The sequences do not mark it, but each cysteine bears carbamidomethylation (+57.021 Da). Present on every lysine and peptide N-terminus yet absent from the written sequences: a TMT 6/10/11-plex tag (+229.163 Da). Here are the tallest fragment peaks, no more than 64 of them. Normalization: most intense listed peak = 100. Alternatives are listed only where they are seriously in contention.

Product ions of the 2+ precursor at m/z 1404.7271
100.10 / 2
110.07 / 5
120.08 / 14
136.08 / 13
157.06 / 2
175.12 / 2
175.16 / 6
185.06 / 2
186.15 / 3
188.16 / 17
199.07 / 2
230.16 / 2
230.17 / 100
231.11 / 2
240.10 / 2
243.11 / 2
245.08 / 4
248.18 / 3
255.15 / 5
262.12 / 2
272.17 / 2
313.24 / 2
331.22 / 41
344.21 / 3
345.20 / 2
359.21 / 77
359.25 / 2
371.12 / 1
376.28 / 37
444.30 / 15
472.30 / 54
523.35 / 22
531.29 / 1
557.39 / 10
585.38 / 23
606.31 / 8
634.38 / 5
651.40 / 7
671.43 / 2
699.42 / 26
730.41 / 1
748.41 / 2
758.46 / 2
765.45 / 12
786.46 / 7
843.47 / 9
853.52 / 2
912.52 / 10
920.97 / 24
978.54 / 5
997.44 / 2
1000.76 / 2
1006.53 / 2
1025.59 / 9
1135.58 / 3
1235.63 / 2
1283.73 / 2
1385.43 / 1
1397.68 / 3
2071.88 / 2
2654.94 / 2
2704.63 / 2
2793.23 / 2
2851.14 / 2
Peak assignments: 376.28: y1 +K, 523.35: y2 +F, 651.40: y3 +Q, 765.45: y4 +N, 1025.59: y6 +IF, 359.21: b1 +E, 472.30: b2 +L, 585.38: b3 +L, 699.42: b4 +N, 786.46: b5 +S, 843.47: b6 +G, 1006.53: b7 +Y, 1135.58: b8 +E, 1397.68: b10 +FD, 359.25: y1-NH3, 634.38: y3-NH3, 748.41: y4-NH3, 331.22: a1, 444.30: a2, 557.39: a3, 671.43: a4, 758.46: a5, 978.54: a7, 243.11: internal-NQ, 245.08: internal-DE, 262.12: internal-FN, 120.08: F immonium, 136.08: Y immonium, 230.17: intact tag
Shortlist:
  ELLNSGYEFDEGSIIFNQFK, probability 0.99
Modifications: only the fixed ones
Calculated monoisotopic mass: 2807.4424 Da
Precursor mass error: -1.0 ppm
Intensity explained: 80%
Backbone bonds with an ion: 14 of 19
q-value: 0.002
Termini: one end was not made by the enzyme

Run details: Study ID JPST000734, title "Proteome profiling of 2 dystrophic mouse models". Sample source (organism): Mus musculus. The digesting enzyme was trypsin. MS/MS on Q Exactive, fragmentation by HCD.